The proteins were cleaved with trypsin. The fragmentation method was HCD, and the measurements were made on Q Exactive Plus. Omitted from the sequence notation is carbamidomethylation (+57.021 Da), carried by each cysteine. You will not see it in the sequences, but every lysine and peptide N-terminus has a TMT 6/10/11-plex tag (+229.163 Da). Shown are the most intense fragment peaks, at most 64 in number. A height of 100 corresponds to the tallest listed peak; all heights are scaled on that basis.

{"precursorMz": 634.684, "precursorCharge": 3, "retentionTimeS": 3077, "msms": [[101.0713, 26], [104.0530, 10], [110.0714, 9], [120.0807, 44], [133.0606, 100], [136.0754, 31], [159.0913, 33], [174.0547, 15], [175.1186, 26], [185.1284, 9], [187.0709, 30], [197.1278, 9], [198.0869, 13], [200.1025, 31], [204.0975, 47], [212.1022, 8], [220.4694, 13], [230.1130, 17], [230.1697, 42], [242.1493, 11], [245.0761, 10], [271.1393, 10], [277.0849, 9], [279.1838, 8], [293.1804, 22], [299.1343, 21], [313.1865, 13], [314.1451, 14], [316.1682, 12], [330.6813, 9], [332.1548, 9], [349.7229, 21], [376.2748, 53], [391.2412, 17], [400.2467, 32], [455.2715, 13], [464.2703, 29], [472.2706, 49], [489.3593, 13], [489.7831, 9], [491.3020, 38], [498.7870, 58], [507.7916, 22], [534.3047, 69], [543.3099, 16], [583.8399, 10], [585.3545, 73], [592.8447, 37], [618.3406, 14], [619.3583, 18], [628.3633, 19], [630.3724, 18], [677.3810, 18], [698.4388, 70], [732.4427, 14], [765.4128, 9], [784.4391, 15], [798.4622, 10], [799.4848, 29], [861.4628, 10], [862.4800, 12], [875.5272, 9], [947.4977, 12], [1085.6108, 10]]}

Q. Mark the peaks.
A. 133.0606 y1+ +N, 204.0975 y2+ +A, 332.1548 y3+ +Q, 472.2706 b2+ +NQ, 585.3545 b3+ +I, 698.4388 b4+ +L, 799.4848 b5+ +T, 1085.6108 b8+ +QSA, 187.0709 y2-NH3+, 314.1451 y3-H2O+, 242.1493 AVA internal, 271.1393 AQA internal, 313.1865 LAQ internal, 316.1682 AML internal, 101.0713 immonium Q, 104.0530 immonium M, 230.1697 cleaved tag

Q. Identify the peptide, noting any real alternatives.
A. NQILTQSAVAMLAQAN
Chance of being right: 99%

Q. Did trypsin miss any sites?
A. None.

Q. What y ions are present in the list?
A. y1, y2 and y3.